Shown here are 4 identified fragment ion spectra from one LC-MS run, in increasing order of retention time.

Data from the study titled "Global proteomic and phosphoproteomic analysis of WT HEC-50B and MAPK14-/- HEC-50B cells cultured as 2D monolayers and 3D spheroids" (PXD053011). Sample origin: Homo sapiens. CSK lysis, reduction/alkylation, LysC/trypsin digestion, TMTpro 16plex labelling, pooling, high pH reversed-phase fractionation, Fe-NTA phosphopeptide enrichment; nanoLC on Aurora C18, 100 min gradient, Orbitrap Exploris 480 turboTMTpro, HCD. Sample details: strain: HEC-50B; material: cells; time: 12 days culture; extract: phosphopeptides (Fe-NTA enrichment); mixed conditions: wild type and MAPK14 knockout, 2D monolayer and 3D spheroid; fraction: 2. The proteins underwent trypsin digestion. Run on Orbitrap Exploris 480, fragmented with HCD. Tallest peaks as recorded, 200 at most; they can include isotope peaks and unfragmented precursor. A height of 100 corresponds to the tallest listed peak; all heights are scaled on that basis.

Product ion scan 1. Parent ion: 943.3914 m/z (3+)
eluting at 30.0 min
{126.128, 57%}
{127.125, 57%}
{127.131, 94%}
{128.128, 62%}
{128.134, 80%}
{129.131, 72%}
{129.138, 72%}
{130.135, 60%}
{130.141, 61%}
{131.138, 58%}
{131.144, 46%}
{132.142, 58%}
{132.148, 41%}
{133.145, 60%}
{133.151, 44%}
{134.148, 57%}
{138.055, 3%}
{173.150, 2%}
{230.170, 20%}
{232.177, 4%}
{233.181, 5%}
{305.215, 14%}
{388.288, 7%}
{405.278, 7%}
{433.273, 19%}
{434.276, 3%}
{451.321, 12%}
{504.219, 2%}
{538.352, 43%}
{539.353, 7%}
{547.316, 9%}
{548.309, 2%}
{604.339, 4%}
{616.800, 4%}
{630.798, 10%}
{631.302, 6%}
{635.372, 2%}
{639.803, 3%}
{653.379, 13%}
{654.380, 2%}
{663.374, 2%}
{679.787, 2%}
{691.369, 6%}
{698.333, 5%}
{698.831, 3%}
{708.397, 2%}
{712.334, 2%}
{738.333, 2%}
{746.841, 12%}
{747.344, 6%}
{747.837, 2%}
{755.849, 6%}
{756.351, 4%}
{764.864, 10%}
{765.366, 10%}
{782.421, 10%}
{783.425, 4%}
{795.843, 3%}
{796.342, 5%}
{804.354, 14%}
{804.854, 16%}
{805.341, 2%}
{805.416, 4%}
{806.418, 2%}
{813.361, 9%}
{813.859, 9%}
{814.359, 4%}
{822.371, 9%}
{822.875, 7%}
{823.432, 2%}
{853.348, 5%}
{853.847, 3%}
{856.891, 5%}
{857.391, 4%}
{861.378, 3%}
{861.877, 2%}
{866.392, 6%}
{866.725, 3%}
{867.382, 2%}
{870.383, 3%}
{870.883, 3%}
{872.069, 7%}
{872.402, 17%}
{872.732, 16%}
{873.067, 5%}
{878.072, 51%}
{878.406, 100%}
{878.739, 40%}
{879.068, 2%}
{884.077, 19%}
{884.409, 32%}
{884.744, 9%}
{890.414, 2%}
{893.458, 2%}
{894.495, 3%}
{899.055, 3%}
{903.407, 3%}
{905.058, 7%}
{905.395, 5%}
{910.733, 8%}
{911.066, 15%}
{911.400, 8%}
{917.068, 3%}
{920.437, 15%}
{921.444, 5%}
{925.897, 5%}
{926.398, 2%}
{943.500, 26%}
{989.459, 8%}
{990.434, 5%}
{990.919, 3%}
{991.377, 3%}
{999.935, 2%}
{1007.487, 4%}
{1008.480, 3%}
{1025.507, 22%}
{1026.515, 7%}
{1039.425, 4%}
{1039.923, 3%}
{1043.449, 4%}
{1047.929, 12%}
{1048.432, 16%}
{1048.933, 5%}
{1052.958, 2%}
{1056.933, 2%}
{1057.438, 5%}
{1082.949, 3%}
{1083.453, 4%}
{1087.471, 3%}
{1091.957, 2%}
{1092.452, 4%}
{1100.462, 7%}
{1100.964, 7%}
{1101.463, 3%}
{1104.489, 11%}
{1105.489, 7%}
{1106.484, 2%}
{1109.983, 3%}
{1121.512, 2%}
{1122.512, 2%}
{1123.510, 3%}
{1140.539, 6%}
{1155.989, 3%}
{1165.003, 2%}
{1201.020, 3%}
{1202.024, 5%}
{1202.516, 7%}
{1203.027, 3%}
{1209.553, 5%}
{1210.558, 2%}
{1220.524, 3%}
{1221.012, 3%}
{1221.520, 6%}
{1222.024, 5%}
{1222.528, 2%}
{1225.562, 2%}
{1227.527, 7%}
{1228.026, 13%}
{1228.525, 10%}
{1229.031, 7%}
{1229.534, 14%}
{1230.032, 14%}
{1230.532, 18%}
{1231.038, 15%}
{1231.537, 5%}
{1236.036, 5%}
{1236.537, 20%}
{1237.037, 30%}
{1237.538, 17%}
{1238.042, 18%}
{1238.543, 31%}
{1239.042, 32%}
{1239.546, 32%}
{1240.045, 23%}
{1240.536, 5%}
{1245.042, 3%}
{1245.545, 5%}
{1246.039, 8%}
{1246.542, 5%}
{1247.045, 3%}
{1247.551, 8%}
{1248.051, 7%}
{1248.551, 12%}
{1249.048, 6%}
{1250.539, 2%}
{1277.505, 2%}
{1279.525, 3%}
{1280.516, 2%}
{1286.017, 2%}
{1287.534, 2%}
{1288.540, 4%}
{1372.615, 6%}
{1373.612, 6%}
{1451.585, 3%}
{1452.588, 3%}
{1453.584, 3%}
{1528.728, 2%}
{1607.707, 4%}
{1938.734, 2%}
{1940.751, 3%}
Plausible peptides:
1. (tmtpro)-QNGSNDS(ph)DRYS(ph)DNEEDSK(tmtpro) (99%)
Precursor mass error: +2.0 ppm; Intensity explained: 56%; Organism: Homo sapiens
Matched peaks:
y_1: 451.321
y_2: 538.352
y_3: 653.379
y_4: 782.421
y_6: 1025.507
y_7: 1140.539
b_1: 433.273
b_2: 547.316
b_3: 604.339
b_4: 691.369
b_5: 805.416
b_6: 920.437
b_9++: 679.787
y_3-H2O: 635.372
y_5-H2O: 893.458
y_7-NH3: 1123.510
y_8-H3PO4: 1209.553
y_9-H3PO4: 1372.615
y_10-H3PO4: 1528.728
y_10-H3PO4++: 764.864
y_10-H2O++: 804.854
y_10-NH3++: 805.341
y_11-H3PO4++: 822.371
b_6-NH3: 903.407
b_7-H3PO4: 989.459
b_8-H3PO4: 1104.489
b_9-H3PO4++: 630.798
b_10-H3PO4++: 712.334
b_12-H3PO4++: 853.348
a_1: 405.278
a_4: 663.374
precursor-H3PO4+++: 910.733
tag ion: 305.215
reporter: 126.128
reporter: 127.125
reporter: 127.131
reporter: 128.128
reporter: 128.134
reporter: 129.131
reporter: 129.138
reporter: 130.135
reporter: 130.141
reporter: 131.138
reporter: 131.144
reporter: 132.142
reporter: 132.148
reporter: 133.145
reporter: 133.151
reporter: 134.148
b_1 isotope: 434.276
y_2 isotope: 539.353
b_9-H3PO4++ isotope: 631.302
y_3 isotope: 654.380
y_10-H3PO4++ isotope: 765.366
y_4 isotope: 783.425
b_5 isotope: 806.418
y_11-H3PO4++ isotope: 822.875
b_12-H3PO4++ isotope: 853.847
precursor-H3PO4+++ isotope: 911.066
precursor-H3PO4+++ 2nd isotope: 911.400
b_6 isotope: 921.444
y_6 isotope: 1026.515
b_8-H3PO4 isotope: 1105.489
b_8-H3PO4 2nd isotope: 1106.484
y_8-H3PO4 isotope: 1210.558
y_9-H3PO4 isotope: 1373.612

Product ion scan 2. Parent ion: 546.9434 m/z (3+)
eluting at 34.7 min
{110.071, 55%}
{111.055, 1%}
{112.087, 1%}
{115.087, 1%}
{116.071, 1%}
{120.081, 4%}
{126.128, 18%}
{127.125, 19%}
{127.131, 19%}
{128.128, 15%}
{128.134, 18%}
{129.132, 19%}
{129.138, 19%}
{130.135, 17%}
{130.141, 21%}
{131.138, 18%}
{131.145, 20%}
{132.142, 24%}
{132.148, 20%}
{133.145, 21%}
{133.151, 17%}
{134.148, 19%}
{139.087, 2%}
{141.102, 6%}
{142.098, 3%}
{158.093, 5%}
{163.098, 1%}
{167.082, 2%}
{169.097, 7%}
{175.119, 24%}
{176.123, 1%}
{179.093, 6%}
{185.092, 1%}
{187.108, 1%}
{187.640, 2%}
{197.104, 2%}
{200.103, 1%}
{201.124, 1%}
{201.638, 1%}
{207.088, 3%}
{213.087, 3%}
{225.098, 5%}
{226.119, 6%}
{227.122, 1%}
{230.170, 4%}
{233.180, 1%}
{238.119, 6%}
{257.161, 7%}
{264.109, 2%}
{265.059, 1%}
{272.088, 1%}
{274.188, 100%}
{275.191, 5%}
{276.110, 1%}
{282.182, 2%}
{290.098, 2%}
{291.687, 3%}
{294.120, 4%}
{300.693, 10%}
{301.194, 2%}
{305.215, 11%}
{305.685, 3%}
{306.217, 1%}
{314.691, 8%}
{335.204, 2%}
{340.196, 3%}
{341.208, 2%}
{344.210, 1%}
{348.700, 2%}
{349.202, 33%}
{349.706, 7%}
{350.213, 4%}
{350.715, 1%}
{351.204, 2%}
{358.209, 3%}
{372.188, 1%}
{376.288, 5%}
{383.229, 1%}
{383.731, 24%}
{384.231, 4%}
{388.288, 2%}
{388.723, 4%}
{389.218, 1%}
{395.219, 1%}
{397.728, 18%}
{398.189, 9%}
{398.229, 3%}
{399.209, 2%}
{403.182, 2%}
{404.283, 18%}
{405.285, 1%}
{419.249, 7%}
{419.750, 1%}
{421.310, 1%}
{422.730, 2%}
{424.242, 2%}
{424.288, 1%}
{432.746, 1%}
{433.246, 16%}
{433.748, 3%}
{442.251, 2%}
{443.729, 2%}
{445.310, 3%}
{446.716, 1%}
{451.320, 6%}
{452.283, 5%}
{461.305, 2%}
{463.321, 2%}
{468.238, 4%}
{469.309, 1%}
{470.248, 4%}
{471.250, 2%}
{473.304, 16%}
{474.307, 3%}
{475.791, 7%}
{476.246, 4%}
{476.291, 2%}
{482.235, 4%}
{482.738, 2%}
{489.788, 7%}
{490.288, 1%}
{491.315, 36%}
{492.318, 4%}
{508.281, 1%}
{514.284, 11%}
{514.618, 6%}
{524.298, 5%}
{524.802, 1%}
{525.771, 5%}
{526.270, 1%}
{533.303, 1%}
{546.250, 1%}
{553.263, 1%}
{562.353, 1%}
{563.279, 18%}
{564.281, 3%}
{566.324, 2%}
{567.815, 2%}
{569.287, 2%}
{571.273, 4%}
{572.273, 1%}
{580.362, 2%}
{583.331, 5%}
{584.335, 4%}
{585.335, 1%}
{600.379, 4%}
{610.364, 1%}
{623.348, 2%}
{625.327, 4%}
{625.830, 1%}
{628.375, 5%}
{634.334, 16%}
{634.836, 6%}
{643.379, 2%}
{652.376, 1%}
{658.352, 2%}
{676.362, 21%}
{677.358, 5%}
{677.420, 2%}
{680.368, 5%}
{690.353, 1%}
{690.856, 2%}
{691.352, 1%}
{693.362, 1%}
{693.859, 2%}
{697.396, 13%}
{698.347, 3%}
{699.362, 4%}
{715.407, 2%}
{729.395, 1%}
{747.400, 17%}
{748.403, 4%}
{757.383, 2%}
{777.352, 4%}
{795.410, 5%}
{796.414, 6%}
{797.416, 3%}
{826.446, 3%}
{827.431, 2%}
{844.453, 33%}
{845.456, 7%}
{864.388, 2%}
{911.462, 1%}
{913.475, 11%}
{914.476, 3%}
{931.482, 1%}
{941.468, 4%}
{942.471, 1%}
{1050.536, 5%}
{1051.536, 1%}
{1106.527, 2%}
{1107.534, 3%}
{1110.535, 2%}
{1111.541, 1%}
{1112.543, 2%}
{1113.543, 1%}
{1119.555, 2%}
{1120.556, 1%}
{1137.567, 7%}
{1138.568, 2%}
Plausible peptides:
1. (tmtpro)-VSHS(ph)PALSSDVR (99%)
Precursor mass error: -0.9 ppm; Intensity explained: 77%; Organism: Homo sapiens
Matched peaks:
y_1: 175.119
y_2: 274.188
y_3: 389.218
y_4: 476.246
y_5: 563.279
y_6: 676.362
y_7: 747.400
y_8: 844.453
y_8++: 422.730
b_1: 404.283
b_2: 491.315
b_3: 628.375
b_3++: 314.691
b_4++: 398.189
b_5++: 446.716
b_6++: 482.235
y_1-NH3: 158.093
y_2-NH3: 257.161
y_3-NH3: 372.188
y_6-H2O: 658.352
y_7-H2O: 729.395
y_8-H2O: 826.446
y_8-NH3: 827.431
y_9-H3PO4: 913.475
y_10-H3PO4: 1050.536
y_10-H3PO4++: 525.771
y_11-H3PO4: 1137.567
y_11-H3PO4++: 569.287
b_2-H2O: 473.304
b_3-H2O: 610.364
b_3-H2O++: 305.685
b_4-H3PO4: 697.396
b_4-H3PO4++: 349.202
b_5-H3PO4++: 397.728
b_6-H3PO4++: 433.246
b_7-H3PO4++: 489.788
b_8-H3PO4++: 533.303
b_10-H3PO4++: 634.334
a_1: 376.288
a_2: 463.321
a_3: 600.379
precursor-H3PO4+++: 514.284
internal PA-CO: 141.102
internal PA: 169.097
internal SH-CO: 197.104
internal LS: 201.124
internal SH-H2O: 207.088
internal SH: 225.098
internal S(ph)P: 265.059
internal SSD-H2O: 272.088
internal PAL: 282.182
internal SSD: 290.098
internal LSSD: 403.182
internal PALSSD: 571.273
immonium H: 110.071
immonium R-NH3: 112.087
tag ion: 305.215
reporter: 126.128
reporter: 127.125
reporter: 127.131
reporter: 128.128
reporter: 128.134
reporter: 129.132
reporter: 129.138
reporter: 130.135
reporter: 130.141
reporter: 131.138
reporter: 131.145
reporter: 132.142
reporter: 132.148
reporter: 133.145
reporter: 133.151
reporter: 134.148
y_1 isotope: 176.123
y_2 isotope: 275.191
tag ion isotope: 306.217
b_4-H3PO4++ isotope: 349.706
b_5-H3PO4++ isotope: 398.229
b_1 isotope: 405.285
b_6-H3PO4++ isotope: 433.748
b_2-H2O isotope: 474.307
b_6++ isotope: 482.738
b_7-H3PO4++ isotope: 490.288
b_2 isotope: 492.318
precursor-H3PO4+++ isotope: 514.618
y_10-H3PO4++ isotope: 526.270
y_5 isotope: 564.281
internal PALSSD isotope: 572.273
b_10-H3PO4++ isotope: 634.836
y_7 isotope: 748.403
y_8 isotope: 845.456
y_9-H3PO4 isotope: 914.476
y_10-H3PO4 isotope: 1051.536
y_11-H3PO4 isotope: 1138.568

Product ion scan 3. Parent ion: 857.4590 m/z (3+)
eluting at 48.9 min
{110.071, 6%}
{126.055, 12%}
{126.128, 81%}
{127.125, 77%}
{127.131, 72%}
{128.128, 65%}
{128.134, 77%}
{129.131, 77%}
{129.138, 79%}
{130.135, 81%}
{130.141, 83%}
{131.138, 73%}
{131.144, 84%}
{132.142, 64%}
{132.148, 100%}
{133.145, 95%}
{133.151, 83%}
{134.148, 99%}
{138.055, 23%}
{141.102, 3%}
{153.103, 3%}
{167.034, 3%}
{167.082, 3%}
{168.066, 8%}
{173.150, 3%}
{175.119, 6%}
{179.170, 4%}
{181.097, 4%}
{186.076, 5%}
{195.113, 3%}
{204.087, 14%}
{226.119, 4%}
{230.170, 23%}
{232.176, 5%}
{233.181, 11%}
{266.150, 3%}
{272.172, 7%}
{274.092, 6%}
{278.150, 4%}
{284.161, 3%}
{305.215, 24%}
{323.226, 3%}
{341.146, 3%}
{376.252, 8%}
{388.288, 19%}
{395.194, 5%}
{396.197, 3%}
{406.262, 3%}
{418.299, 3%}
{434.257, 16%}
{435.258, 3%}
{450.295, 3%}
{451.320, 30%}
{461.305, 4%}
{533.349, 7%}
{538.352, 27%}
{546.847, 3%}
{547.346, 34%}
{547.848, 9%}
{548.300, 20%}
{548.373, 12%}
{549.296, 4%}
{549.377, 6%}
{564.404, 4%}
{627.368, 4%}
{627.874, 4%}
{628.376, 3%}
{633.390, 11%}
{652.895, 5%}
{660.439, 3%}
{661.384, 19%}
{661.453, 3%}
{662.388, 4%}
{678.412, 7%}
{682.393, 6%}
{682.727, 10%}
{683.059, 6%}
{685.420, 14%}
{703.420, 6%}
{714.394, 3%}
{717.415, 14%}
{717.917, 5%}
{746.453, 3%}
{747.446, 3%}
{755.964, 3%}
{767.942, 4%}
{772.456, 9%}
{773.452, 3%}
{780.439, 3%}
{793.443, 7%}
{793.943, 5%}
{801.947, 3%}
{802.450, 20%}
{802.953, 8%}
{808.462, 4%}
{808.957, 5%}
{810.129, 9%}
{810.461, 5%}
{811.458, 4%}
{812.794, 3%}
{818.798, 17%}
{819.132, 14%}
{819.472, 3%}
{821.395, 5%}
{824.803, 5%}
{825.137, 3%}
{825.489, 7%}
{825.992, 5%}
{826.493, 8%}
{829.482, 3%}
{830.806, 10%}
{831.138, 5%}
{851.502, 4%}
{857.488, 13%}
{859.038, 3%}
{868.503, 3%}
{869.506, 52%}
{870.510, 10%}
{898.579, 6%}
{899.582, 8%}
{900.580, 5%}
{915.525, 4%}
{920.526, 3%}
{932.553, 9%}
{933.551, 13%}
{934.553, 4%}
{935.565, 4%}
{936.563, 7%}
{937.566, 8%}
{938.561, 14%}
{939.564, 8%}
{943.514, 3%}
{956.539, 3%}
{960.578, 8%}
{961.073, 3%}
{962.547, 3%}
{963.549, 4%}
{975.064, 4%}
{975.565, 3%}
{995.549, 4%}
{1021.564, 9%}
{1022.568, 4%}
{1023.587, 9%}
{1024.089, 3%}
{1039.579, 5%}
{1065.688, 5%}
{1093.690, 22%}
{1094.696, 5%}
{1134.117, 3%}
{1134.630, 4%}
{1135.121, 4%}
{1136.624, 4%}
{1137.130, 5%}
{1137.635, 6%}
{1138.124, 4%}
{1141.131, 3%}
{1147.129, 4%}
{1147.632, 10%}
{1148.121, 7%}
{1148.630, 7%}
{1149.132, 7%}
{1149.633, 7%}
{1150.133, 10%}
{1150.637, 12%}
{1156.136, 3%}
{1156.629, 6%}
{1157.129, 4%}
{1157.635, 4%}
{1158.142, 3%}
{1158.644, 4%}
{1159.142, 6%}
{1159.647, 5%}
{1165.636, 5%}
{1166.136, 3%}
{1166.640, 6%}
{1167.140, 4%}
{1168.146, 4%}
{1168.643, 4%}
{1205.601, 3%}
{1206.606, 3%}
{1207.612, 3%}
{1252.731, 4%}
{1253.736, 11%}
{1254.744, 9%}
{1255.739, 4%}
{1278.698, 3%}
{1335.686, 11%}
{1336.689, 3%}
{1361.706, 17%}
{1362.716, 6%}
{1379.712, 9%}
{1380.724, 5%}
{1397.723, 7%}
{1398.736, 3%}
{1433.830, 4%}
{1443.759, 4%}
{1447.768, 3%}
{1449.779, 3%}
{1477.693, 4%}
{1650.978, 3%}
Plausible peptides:
1. (tmtpro)-ENIK(tmtpro)PNETS(ph)PSFSK(tmtpro) (95%)
Precursor mass error: -2.3 ppm; Intensity explained: 67%; Organism: Homo sapiens
Matched peaks:
y_1: 451.320
y_2: 538.352
y_3: 685.420
y_4: 772.456
y_5: 869.506
y_10: 1477.693
b_1: 434.257
b_2: 548.300
b_3: 661.384
b_4: 1093.690
b_4++: 547.346
b_6++: 652.895
b_7: 1433.830
b_7++: 717.415
b_8++: 767.942
y_5-H2O: 851.502
y_7-H3PO4: 1039.579
y_10-H3PO4: 1379.712
b_9-H3PO4++: 802.450
a_1: 406.262
a_3: 633.390
a_4: 1065.688
precursor-H3PO4+++: 824.803
internal PNE: 341.146
internal NIK(tmtpro): 660.439
internal K(tmtpro)PNE: 773.452
tag ion: 305.215
reporter: 126.128
reporter: 127.125
reporter: 127.131
reporter: 128.128
reporter: 128.134
reporter: 129.131
reporter: 129.138
reporter: 130.135
reporter: 130.141
reporter: 131.138
reporter: 131.144
reporter: 132.142
reporter: 132.148
reporter: 133.145
reporter: 133.151
reporter: 134.148
b_1 isotope: 435.258
b_4++ isotope: 547.848
b_3 isotope: 662.388
b_7++ isotope: 717.917
b_9-H3PO4++ isotope: 802.953
precursor-H3PO4+++ isotope: 825.137
y_5 isotope: 870.510
b_4 isotope: 1094.696
y_10-H3PO4 isotope: 1380.724

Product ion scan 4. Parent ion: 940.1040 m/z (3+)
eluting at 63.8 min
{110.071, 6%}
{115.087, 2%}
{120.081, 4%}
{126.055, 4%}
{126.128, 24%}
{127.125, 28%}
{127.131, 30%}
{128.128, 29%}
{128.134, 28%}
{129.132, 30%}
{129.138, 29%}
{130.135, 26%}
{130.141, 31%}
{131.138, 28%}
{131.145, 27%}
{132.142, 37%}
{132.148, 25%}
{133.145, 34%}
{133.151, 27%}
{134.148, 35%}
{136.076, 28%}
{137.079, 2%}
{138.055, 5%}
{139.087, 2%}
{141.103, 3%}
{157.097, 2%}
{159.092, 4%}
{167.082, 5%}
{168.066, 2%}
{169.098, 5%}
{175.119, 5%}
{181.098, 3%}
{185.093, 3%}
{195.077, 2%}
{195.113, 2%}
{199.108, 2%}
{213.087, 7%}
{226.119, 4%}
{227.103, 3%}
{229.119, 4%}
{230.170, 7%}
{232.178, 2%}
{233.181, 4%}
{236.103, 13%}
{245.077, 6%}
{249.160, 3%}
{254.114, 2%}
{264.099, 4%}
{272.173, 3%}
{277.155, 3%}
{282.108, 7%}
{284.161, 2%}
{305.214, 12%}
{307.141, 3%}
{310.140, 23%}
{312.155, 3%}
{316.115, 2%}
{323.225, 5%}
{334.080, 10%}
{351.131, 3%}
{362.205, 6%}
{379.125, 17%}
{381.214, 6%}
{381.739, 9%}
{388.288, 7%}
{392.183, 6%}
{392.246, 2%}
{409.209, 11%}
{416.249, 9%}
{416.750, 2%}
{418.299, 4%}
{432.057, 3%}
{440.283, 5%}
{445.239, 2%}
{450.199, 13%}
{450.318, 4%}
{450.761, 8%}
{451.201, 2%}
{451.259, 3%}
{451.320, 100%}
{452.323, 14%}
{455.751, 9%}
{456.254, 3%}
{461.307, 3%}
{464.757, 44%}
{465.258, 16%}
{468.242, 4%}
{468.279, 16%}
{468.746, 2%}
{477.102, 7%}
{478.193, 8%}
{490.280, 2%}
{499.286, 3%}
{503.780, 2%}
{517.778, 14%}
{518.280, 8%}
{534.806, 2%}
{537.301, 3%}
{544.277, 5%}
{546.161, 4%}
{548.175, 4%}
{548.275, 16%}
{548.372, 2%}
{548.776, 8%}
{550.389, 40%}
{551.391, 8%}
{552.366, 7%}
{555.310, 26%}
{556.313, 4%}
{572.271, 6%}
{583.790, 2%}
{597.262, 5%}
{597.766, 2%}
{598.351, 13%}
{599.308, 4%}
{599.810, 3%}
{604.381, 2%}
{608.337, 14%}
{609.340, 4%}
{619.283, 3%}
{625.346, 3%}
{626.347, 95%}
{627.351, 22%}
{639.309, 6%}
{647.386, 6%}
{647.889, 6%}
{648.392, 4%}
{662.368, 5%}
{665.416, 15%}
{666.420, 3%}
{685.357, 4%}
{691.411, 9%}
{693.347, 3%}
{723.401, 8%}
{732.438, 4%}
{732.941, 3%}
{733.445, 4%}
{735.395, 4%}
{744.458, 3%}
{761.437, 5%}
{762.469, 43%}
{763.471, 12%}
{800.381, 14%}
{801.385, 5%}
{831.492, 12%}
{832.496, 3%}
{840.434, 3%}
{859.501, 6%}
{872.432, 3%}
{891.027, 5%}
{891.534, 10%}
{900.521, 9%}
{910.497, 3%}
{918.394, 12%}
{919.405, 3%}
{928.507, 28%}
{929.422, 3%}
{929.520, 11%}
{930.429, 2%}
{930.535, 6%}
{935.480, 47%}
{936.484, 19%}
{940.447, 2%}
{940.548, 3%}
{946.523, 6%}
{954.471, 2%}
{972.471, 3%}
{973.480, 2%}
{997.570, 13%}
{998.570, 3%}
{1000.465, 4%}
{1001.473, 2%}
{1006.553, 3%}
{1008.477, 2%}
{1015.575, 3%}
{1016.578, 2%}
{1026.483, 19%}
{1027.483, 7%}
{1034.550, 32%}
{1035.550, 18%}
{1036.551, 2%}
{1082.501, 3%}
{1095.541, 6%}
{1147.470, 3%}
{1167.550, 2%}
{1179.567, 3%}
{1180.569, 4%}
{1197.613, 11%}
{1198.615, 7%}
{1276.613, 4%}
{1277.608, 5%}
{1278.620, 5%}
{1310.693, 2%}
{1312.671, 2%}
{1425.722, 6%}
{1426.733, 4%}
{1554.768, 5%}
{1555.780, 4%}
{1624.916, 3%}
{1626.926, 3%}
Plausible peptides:
1. (tmtpro)-YSAPPDVYLDEAPS(ph)S(ph)PDVK(tmtpro) (90%)
Precursor mass error: -5.2 ppm; Intensity explained: 66%; Organism: Homo sapiens
Matched peaks:
y_1: 451.320
y_2: 550.389
y_3: 665.416
y_4: 762.469
y_4++: 381.739
y_7++: 597.262
b_1: 468.279
b_2: 555.310
b_3: 626.347
b_4: 723.401
b_6: 935.480
b_7: 1034.550
b_8: 1197.613
b_9: 1310.693
b_10: 1425.722
b_11: 1554.768
y_4-H2O: 744.458
y_5-H3PO4: 831.492
y_5-H3PO4++: 416.249
y_7-H3PO4: 1095.541
y_7-H3PO4++: 548.275
y_8-H3PO4++: 583.790
b_2-H2O: 537.301
b_3-H2O: 608.337
a_1: 440.283
a_3: 598.351
a_7: 1006.553
internal AP-CO: 141.103
internal AP: 169.098
internal PD-CO: 185.093
internal PP: 195.113
internal PD: 213.087
internal LD: 229.119
internal DE: 245.077
internal YL-CO: 249.160
internal YL: 277.155
internal PPD: 310.140
internal PDV: 312.155
internal DEA: 316.115
internal YLD: 392.183
internal PPDV: 409.209
internal PS(ph)S(ph): 432.057
internal PPDVY: 572.271
internal PPDVYL: 685.357
immonium Y: 136.076
tag ion: 305.214
reporter: 126.128
reporter: 127.125
reporter: 127.131
reporter: 128.128
reporter: 128.134
reporter: 129.132
reporter: 129.138
reporter: 130.135
reporter: 130.141
reporter: 131.138
reporter: 131.145
reporter: 132.142
reporter: 132.148
reporter: 133.145
reporter: 133.151
reporter: 134.148
immonium Y isotope: 137.079
y_5-H3PO4++ isotope: 416.750
y_1 isotope: 452.323
y_7-H3PO4++ isotope: 548.776
y_2 isotope: 551.391
b_2 isotope: 556.313
y_7++ isotope: 597.766
b_3-H2O isotope: 609.340
b_3 isotope: 627.351
y_3 isotope: 666.420
y_4 isotope: 763.471
y_5-H3PO4 isotope: 832.496
b_6 isotope: 936.484
b_7 isotope: 1035.550
b_7 2nd isotope: 1036.551
b_8 isotope: 1198.615
b_10 isotope: 1426.733
b_11 isotope: 1555.780